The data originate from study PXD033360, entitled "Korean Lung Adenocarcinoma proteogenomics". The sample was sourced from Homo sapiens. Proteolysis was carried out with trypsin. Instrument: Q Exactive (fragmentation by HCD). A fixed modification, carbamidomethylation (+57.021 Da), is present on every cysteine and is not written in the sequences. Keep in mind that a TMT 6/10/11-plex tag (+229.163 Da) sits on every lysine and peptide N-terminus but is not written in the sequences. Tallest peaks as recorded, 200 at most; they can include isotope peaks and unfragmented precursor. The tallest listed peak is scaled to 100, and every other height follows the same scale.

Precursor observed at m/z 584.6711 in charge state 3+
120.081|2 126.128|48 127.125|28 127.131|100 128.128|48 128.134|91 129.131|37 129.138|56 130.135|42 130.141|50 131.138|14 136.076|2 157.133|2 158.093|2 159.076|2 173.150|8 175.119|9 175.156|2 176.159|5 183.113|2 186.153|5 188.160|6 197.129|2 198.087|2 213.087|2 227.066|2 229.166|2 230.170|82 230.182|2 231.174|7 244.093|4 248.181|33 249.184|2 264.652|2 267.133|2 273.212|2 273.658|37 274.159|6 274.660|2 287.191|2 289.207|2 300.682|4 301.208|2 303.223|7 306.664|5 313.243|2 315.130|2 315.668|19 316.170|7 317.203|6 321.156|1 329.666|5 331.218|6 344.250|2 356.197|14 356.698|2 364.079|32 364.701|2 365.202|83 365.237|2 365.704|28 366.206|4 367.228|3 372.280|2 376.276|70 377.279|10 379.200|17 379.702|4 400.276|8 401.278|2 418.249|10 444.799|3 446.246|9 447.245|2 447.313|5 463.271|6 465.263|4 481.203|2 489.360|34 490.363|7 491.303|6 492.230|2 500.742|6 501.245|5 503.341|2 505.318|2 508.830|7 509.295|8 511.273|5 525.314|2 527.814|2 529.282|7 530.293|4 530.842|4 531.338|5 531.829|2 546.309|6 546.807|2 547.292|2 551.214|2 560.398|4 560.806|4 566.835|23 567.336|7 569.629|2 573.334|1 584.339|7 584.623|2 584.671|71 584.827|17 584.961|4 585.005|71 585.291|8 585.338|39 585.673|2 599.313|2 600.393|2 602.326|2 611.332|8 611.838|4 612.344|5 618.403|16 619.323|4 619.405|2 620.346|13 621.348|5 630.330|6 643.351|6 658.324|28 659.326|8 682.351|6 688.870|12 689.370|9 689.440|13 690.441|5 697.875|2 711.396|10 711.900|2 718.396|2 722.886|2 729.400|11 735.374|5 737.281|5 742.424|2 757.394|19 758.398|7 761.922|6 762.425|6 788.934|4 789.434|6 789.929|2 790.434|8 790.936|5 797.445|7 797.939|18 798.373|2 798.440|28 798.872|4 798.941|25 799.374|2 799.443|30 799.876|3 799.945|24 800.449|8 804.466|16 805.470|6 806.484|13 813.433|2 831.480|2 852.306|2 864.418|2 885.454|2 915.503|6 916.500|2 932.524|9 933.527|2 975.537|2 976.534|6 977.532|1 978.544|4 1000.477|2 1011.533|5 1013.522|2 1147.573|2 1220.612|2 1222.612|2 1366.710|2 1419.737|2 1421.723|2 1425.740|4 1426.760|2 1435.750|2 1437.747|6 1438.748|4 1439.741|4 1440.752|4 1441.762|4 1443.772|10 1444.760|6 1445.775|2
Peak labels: 376.28 y1; 491.30 y2; 620.35 y3; 735.37 y4; 864.42 y5; 711.40 y8(2+); 331.22 b1; 418.25 b2; 531.34 b3; 444.80 b4(2+); 566.84 b6(2+); 688.87 b8(2+); 303.22 a1; 503.34 a3; 584.67 p(3+); 230.17 whole tag; 126.13 reporter; 127.13 reporter; 127.13 reporter; 128.13 reporter; 128.13 reporter; 129.13 reporter; 129.14 reporter; 130.14 reporter; 130.14 reporter; 131.14 reporter; 231.17 whole tag+i; 377.28 y1+i; 567.34 b6(2+)+i; 585.01 p(3+)+i; 585.34 p(3+)+2i; 585.67 p(3+)+3i; 621.35 y3+i; 689.37 b8(2+)+i; 711.90 y8(2+)+i
Match: TSLKEDEDK (near certain)
Modifications: only the fixed ones | Calculated monoisotopic mass: 1750.9921 Da | Precursor error: -0.4 ppm | Backbone bonds with an ion: 8 of 8 | Source protein: Cytoskeleton-associated protein 5 (CKAP5, Q14008) | Position in protein: 1148-1156 | Species: Homo sapiens | Residues the ladder does not order: none